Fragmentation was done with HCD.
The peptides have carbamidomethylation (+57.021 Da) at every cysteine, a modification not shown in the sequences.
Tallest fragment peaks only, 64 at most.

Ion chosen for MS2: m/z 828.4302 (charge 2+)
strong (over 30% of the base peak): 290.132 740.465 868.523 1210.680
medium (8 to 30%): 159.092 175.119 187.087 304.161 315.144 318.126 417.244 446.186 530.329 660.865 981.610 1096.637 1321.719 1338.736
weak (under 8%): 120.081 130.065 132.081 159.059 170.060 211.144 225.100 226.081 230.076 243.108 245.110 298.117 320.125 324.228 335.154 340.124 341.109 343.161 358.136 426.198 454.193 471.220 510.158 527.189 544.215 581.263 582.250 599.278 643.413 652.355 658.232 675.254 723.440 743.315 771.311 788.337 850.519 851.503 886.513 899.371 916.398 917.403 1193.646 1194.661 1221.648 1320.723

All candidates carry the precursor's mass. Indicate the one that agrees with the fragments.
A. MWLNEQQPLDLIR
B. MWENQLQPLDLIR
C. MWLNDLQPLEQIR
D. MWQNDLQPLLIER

Answer: D

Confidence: near certain
Peak annotations: imm. W at 159.09, y1 at 175.12, internal PL at 211.14, internal ND at 230.08, internal QN at 243.11, a2 at 290.13, y2 at 304.16, internal WQ at 315.14, b2 at 318.13, internal PLL at 324.23, internal NDL at 343.16, internal QND at 358.14, y3 at 417.24, b3 at 446.19, internal QNDL at 471.22, y4 at 530.33, internal WQND at 544.22, y5 at 643.41, b5-17 at 658.23, y11-18^2 at 660.87, b5 at 675.25, y6-17 at 723.44, y6 at 740.47, b6-17 at 771.31, b6 at 788.34, y7-18 at 850.52, y7-17 at 851.50, y7 at 868.52, b7-17 at 899.37, b7 at 916.40, b7+i at 917.40, y8 at 981.61, y9 at 1096.64, y10-17 at 1193.65, y10 at 1210.68, y11-18 at 1320.72, y11-17 at 1321.72, y11 at 1338.74